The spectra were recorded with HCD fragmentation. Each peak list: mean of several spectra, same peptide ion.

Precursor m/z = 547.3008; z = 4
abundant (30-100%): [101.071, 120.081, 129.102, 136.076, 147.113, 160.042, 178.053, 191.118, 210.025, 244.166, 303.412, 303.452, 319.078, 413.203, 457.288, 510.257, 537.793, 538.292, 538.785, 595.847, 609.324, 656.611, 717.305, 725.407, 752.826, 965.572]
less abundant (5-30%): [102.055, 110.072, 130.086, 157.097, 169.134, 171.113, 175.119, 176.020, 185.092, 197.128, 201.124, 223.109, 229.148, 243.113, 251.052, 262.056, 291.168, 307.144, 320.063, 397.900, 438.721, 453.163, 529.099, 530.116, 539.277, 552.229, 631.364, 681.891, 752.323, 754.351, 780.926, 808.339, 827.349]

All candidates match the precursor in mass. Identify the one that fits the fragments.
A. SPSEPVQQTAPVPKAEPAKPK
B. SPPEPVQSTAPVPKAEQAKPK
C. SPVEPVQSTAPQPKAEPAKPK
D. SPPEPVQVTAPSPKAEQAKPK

Answer: C

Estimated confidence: 0.99
Fragment matches: y1 147.113 | y2 244.166 | y9 965.572 | y11^2 595.847 | y12^2 631.364 | y13^2 681.891 | y14^2 725.407 | b2 185.092 | b4 413.203 | b5 510.257 | b6 609.324 | y1-H2O 129.102 | y1-NH3 130.086 | y15-NH3^2 780.926 | a2 157.097 | Q immonium 101.071 | E immonium 102.055